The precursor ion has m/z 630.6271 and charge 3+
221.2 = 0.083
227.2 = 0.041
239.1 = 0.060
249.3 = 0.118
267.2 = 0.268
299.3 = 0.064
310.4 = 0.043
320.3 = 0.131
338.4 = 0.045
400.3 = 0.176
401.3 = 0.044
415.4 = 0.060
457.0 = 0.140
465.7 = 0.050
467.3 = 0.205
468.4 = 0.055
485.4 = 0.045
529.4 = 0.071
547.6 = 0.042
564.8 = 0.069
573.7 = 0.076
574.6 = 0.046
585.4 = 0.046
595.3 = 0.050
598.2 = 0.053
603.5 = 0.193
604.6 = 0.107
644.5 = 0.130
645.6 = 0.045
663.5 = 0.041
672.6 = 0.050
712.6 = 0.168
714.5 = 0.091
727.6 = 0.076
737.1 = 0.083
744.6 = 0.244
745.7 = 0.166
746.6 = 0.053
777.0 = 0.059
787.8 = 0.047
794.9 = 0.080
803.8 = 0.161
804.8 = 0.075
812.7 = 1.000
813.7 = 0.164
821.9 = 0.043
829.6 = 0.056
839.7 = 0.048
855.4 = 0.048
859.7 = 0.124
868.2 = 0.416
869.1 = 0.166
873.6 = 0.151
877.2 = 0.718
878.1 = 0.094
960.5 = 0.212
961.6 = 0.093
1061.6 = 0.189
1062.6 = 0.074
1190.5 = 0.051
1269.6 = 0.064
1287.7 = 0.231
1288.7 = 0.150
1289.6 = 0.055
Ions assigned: 299.3 [y3] | 400.3 [y4] | 529.4 [y5] | 744.6 [y7] | 873.6 [y8] | 960.5 [y9] | 1061.6 [y10] | 1190.5 [y11] | 1287.7 [y12] | 644.5 [y12^2+] | 712.6 [y13^2+] | 777.0 [y14^2+] | 812.7 [y15^2+] | 877.2 [y16^2+] | 267.2 [b2] | 338.4 [b3] | 467.3 [b4] | 603.5 [b5] | 829.6 [b7] | 249.3 [b2-H2O] | 320.3 [b3-H2O] | 585.4 [b5-H2O] | 457.0 [b8-H2O^2+] | 737.1 [b13-H2O^2+] | 859.7 [b16-H2O^2+] | 868.2 [b16^2+ or y16-H2O^2+] | 401.3 [y4 isotope] | 468.4 [b4 isotope] | 961.6 [y9 isotope] | 1062.6 [y10 isotope] | 1288.7 [y12 isotope]
Peptide candidates:
* HEAEK(+8.01)PETSENTETSGK(+8.01), 0.99
Modifications: a heavy SILAC label on K5 and a heavy SILAC label on K17
Matched intensity: 70%
Bonds covered: 13 of 16
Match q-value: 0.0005
From protein: LIM domain and actin-binding protein 1 (Lima1, Q9ERG0)
Residues: 170-186
Protein's organism: Mus musculus
Precursor neutral mass: 1888.859 Da

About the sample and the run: The sample under study is from Mus musculus. The sample: material: embryonic stem cells; silac mix: empty vector IP (light) vs Tet1 FLAG IP (heavy). Enzyme: trypsin. Acquired on LTQ Orbitrap Velos with CID. Fragments were measured at unit resolution, so match them within 0.5 m/z.